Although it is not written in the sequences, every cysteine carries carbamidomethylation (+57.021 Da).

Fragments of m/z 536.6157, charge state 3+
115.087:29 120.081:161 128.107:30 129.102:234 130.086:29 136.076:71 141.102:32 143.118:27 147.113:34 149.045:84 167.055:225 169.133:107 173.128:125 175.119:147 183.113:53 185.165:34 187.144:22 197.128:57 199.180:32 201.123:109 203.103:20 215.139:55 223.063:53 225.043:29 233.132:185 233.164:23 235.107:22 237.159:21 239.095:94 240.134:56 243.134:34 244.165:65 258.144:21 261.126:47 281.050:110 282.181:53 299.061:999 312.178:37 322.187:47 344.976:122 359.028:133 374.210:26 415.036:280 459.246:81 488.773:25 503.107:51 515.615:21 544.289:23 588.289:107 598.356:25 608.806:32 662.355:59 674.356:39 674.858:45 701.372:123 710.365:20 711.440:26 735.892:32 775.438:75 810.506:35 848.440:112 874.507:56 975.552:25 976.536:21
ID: M[+15.9949]LLEEKFLEFHR
Chance of being right: 99%
Modifications: oxidation on M1; Molecular formula: C74H114N18O20S; Calculated mass: 1606.8177 Da; Precursor mass error: +4.7 ppm; Matched intensity: 24%; Bonds covered: 9 of 11; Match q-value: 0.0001; Neutral mass: 1606.825 Da; Order taken from the database: M1-L2
Peaks accounted for: 175.119 (y1); 312.178 (y2); 459.246 (y3); 588.289 (y4); 701.372 (y5); 848.440 (y6); 976.536 (y7); 488.773 (y7^2); 674.356 (y10^2); 261.126 (b2); 374.210 (b3); 544.289 (y8-H2O^2); 608.806 (y9-H2O^2); 197.128 (b2-CH4SO); 233.132 (a2); 120.081 (immonium F); 674.858 (y10^2 13C)

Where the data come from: The sample was prepared from Roseburia intestinalis L1-82. The sample: strain: L1-82; genome: PRJNA30005; medium: YCFA with 0.5% glucose; time: mid-exponential phase. Proteins were digested with trypsin. Fragmentation by HCD; spectra measured on Q Exactive.